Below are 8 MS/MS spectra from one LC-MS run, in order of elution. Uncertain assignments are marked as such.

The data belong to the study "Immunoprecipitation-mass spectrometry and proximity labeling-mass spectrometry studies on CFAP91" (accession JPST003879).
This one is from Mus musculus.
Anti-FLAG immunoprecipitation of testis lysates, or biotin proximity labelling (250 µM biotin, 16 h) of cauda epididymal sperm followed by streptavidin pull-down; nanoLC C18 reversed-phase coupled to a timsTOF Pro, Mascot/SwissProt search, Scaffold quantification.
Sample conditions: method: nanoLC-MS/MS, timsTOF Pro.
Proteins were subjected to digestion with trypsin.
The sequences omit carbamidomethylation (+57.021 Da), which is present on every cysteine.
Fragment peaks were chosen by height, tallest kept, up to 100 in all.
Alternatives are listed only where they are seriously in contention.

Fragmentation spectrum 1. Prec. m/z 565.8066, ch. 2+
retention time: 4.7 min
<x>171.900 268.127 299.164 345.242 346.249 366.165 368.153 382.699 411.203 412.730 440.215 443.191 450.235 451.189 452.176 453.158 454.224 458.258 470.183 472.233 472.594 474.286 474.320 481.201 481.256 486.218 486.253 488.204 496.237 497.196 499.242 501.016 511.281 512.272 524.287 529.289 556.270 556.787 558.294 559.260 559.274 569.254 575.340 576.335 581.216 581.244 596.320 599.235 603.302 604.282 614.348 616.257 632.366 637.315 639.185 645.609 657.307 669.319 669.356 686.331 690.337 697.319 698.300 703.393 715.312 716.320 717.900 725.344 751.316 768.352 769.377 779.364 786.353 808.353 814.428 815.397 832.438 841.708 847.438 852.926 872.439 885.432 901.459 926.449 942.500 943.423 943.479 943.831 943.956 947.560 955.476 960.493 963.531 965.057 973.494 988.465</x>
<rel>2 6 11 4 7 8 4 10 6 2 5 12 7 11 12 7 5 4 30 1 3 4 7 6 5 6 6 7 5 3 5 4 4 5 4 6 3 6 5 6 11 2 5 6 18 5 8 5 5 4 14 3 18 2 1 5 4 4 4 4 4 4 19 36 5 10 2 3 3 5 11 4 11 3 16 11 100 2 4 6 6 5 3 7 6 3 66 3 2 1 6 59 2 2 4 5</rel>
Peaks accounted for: none
First choice: unknown

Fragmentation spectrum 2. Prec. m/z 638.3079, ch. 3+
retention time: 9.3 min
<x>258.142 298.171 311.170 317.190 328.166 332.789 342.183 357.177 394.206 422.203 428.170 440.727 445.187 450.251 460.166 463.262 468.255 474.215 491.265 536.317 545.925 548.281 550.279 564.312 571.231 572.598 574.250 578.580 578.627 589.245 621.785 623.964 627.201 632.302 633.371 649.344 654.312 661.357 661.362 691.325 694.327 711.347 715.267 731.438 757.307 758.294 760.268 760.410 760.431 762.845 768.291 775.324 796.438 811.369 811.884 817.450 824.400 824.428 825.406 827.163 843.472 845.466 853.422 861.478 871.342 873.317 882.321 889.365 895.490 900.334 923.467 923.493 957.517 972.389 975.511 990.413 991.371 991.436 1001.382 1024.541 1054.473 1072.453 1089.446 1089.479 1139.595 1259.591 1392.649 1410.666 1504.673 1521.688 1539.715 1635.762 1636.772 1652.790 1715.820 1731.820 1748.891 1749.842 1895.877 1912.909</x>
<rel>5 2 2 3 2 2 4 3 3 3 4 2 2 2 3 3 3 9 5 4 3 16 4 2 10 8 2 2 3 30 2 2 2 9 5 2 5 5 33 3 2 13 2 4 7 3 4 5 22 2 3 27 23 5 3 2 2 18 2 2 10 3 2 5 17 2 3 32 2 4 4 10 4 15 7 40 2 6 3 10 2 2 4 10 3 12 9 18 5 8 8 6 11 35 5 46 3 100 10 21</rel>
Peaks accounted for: none
First choice: none found

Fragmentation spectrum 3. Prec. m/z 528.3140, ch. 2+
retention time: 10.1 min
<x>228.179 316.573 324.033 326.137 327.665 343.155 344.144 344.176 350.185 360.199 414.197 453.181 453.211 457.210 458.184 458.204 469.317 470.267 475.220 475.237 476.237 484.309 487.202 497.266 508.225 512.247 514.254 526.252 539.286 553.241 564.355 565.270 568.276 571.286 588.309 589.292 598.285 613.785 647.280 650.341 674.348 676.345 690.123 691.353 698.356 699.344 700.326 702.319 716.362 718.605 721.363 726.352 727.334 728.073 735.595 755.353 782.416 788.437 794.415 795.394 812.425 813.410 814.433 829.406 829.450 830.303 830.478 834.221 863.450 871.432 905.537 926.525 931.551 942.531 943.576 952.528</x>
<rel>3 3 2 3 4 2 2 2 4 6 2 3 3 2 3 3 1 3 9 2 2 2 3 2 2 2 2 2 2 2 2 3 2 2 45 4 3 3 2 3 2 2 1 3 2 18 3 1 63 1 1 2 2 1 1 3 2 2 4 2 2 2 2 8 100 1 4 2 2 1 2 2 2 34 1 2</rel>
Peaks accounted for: none
First choice: unassigned

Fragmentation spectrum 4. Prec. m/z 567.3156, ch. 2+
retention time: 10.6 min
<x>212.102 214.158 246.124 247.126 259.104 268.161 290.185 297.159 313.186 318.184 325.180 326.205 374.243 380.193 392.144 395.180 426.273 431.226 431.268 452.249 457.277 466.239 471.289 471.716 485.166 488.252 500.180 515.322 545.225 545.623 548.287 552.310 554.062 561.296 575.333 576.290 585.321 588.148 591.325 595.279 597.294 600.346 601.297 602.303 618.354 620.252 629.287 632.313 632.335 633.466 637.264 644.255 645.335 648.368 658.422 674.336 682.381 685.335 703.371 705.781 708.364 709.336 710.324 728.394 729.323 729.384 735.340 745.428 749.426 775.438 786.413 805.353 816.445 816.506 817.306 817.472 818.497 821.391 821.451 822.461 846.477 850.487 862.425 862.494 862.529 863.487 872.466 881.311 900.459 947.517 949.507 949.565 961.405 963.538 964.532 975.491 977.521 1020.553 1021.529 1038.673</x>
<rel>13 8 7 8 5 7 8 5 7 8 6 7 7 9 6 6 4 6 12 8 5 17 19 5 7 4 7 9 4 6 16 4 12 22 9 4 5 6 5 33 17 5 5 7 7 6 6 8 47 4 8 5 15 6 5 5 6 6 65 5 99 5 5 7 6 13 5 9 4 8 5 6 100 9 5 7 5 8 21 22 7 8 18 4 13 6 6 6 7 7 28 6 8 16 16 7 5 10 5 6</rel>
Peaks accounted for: [(466.239, "y4"), (595.279, "y5 +E"), (708.364, "y6 +L"), (821.451, "y7 +L"), (949.507, "y8 +Q"), (1020.553, "y9 +A"), (313.186, "b3 +LAQ"), (426.273, "b4 +L"), (822.461, "y7 13C")]
First choice: LAQLLEGYAR (fairly confident, 90%)
Theoretical neutral mass: 1132.6241 Da
Bond coverage: 6 of 9
Residues whose order the peaks leave open: G7-R10

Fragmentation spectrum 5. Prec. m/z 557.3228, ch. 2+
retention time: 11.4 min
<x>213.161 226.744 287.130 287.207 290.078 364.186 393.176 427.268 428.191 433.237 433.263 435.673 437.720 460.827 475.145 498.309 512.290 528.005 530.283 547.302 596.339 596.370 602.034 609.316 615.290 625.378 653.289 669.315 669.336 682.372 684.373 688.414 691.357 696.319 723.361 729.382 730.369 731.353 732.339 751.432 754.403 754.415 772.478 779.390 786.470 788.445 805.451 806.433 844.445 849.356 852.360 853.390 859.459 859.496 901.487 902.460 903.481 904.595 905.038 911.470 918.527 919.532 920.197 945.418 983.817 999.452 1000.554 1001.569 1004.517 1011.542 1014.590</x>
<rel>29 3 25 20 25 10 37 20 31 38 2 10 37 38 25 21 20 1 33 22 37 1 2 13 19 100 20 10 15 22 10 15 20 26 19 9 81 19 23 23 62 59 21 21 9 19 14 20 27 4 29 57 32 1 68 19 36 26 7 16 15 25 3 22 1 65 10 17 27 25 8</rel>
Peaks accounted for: [(512.290, "y4"), (625.378, "y5 +I"), (754.415, "y6 +E"), (901.487, "y7 +F"), (1000.554, "y8 +V"), (213.161, "b2 +LV")]
First choice: LVFEISHLR (leaning, 80%); none of these (doubtful, 20%)

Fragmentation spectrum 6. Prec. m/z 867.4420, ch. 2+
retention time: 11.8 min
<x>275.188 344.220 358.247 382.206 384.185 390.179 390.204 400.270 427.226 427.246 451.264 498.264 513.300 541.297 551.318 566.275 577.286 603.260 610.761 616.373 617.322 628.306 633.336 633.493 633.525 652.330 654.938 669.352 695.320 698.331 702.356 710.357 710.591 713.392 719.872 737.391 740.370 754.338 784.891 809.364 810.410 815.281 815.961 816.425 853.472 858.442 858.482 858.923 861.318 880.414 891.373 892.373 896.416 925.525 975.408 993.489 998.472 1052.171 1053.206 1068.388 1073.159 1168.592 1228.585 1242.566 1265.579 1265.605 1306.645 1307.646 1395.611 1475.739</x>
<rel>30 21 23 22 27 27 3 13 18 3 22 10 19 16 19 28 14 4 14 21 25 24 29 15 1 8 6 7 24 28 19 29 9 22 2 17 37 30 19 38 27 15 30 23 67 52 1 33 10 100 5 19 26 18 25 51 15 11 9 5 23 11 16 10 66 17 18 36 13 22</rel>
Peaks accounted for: none
First choice: no reliable match
Seems to contain ions of: IEAINQAIANEYEVR (2+), giving b5 541.297, b6 669.352, b8 853.472, y7 880.414, y11 1306.645

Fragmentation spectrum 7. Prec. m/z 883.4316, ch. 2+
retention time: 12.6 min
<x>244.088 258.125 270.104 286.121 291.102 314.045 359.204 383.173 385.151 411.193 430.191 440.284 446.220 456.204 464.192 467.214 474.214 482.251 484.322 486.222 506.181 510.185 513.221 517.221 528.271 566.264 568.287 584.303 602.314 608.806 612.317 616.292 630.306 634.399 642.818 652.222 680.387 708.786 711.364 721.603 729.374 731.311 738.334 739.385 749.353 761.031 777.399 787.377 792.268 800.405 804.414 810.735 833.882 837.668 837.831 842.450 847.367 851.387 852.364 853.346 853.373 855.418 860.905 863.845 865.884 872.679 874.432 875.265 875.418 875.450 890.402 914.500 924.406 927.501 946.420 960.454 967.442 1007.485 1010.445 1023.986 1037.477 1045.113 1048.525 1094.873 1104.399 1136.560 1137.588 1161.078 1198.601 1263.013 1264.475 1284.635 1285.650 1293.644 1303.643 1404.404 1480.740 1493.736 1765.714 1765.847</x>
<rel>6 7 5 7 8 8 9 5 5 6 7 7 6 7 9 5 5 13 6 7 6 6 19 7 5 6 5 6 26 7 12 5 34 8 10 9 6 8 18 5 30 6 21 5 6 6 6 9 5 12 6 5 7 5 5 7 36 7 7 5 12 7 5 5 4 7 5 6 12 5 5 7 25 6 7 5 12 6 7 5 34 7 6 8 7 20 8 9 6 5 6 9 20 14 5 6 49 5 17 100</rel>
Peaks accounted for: [(359.204, "y3 +PSR"), (738.334, "y6 +SEY"), (853.373, "y7 +D"), (924.406, "y8 +A"), (1037.477, "y9 +I"), (1136.560, "y10 +V"), (474.214, "b5"), (630.306, "b7 +GV"), (729.374, "b8 +V"), (842.450, "b9 +I"), (456.204, "b5-18"), (513.221, "b6-18"), (711.364, "b8-18"), (446.220, "a5"), (602.314, "a7"), (874.432, "precursor-18^2+"), (1765.847, "precursor")]
First choice: SDSLAGVVIADSEYPSR (fairly confident, 90%)
Theoretical neutral mass: 1764.8530 Da
Bond coverage: 7 of 16
Residues whose order the peaks leave open: S1-A5, G6-V7, S12-Y14, P15-R17

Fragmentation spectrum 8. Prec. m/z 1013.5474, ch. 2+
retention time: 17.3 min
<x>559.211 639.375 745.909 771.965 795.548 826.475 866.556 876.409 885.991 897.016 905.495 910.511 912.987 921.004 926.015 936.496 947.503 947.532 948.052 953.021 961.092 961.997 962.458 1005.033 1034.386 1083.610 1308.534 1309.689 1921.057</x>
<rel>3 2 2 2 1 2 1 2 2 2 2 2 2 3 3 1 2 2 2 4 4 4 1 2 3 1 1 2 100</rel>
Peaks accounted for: none
First choice: no reliable match